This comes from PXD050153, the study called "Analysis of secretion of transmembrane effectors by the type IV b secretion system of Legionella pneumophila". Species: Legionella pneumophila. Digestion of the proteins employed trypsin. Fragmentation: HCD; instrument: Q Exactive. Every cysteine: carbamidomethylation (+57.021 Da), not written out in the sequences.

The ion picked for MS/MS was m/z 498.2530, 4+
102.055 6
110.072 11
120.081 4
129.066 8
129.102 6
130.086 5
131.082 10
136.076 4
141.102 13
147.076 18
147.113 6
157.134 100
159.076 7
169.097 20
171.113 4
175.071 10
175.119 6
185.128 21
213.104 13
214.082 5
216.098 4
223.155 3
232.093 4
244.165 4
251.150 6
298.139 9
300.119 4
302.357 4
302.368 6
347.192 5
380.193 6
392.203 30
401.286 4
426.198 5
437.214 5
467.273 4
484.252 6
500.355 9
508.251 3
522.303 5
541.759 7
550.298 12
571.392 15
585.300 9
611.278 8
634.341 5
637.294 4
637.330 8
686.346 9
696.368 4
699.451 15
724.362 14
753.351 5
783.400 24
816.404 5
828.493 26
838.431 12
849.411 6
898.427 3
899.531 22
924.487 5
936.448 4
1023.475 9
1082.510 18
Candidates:
1. AISSGLEHLPSDPTTHAEK (very strong)
Molecular formula: C85H136N24O31; Mass error: +1.3 ppm; Intensity explained: 53%; Backbone bonds with an ion: 10 of 18; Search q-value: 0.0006; Precursor neutral mass: 1988.983 Da; Order taken from the database: A1-I2, G5-L9, P10-S11, A17-E18
Labelled peaks:
  147.113 y1
  347.192 y3
  484.252 y4
  585.300 y5
  686.346 y6
  783.400 y7
  392.203 y7++
  898.427 y8
  1082.510 y10
  541.759 y10++
  816.404 y15++
  185.128 b2
  129.102 y1-H2O
  130.086 y1-NH3
  157.134 a2
  244.165 a3
  147.076 internal SS-CO
  171.113 internal GL
  175.071 internal SS
  214.082 internal SSG-H2O
  223.155 internal HL-CO
  232.093 internal SSG
  251.150 internal HL
  300.119 internal PSD
  380.193 internal LEH
  437.214 internal GLEH
  508.251 internal PTTHA
  637.294 internal PTTHAE
  102.055 E immonium
  110.072 H immonium